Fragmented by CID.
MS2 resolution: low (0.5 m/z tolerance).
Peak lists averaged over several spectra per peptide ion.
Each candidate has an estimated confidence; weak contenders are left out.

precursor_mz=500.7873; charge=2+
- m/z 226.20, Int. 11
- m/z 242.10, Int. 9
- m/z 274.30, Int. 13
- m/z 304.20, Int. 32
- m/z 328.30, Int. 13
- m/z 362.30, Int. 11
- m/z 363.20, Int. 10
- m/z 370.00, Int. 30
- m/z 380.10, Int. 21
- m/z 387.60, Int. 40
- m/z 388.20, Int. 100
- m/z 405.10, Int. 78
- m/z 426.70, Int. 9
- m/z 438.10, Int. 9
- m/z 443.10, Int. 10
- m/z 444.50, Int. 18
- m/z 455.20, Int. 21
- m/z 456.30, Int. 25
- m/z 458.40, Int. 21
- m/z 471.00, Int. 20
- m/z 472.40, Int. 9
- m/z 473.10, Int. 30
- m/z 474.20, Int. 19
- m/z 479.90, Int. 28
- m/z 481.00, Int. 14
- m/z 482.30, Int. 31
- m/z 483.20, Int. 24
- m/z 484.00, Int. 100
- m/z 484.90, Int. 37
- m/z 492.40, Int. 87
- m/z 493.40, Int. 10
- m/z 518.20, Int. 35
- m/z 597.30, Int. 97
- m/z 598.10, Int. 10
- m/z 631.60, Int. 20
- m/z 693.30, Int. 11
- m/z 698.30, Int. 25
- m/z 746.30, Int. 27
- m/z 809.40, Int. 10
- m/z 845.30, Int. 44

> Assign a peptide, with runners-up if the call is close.
[Acetyl]-IVDLLTER, probability 99%

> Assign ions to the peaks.
304.20: y2
370.00: b3
405.10: y3
518.20: y4
746.30: y6
845.30: y7

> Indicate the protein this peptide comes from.
Adenylosuccinate synthetase (purA, P0A7D4), residues 20 to 27.

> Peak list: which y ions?
y2, y3, y4, y6 and y7.

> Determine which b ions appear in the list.
b3.

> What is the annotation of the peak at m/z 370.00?
The peak at m/z 370.00 belongs to b3, i.e. the first 3 residues (IVD), charge 1+.